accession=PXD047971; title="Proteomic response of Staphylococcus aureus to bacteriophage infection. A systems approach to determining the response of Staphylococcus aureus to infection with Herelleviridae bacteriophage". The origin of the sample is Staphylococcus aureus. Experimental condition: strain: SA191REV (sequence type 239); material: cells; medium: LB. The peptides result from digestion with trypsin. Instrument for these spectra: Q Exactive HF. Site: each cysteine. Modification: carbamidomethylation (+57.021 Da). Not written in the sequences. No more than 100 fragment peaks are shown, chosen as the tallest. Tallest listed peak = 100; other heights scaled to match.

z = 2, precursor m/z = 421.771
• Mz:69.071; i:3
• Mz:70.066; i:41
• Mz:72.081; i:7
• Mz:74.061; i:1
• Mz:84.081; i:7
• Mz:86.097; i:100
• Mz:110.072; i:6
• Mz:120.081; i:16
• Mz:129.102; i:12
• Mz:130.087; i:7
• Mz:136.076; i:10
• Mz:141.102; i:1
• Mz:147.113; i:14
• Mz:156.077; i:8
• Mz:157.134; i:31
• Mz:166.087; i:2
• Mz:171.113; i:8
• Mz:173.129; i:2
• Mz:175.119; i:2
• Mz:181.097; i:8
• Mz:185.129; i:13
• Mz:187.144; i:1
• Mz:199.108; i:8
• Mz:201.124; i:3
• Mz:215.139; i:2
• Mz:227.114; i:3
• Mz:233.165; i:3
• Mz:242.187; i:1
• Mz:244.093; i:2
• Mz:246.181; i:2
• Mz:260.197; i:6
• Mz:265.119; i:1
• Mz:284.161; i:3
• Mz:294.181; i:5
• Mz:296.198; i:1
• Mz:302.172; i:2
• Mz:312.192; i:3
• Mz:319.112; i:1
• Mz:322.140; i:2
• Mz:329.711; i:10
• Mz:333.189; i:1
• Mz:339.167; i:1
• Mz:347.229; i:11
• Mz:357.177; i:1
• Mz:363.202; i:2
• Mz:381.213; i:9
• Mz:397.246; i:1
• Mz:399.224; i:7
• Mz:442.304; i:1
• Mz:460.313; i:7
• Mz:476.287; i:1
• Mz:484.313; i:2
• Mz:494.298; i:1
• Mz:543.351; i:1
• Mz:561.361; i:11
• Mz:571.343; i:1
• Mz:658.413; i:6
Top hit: IAPTLSLK, probability 99%
Mods: none | Molecular formula: C39H71N9O11 | Intensity explained: 79% | Backbone bonds with an ion: 6 of 7 | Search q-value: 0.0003 | Residues the ladder does not order: I1-A2
Explained peaks: [(70.066, "imm(P)"), (74.061, "imm(T)"), (84.081, "imm(K-NH3)"), (86.097, "imm(L/I)"), (129.102, "y1-H2O"), (130.087, "y1-NH3"), (147.113, "y1"), (157.134, "a2"), (171.113, "internal PT-CO"), (173.129, "internal LS-CO"), (181.097, "internal PT-H2O"), (185.129, "b2"), (187.144, "internal TL-CO"), (199.108, "internal PT"), (201.124, "internal LS"), (215.139, "internal TL"), (242.187, "y2-H2O"), (260.197, "y2"), (284.161, "internal TLS-H2O"), (294.181, "internal PTL-H2O"), (302.172, "internal TLS"), (312.192, "internal PTL"), (329.711, "y6²⁺"), (347.229, "y3"), (399.224, "internal PTLS"), (442.304, "y4-H2O"), (460.313, "y4"), (543.351, "y5-H2O"), (561.361, "y5"), (658.413, "y6")]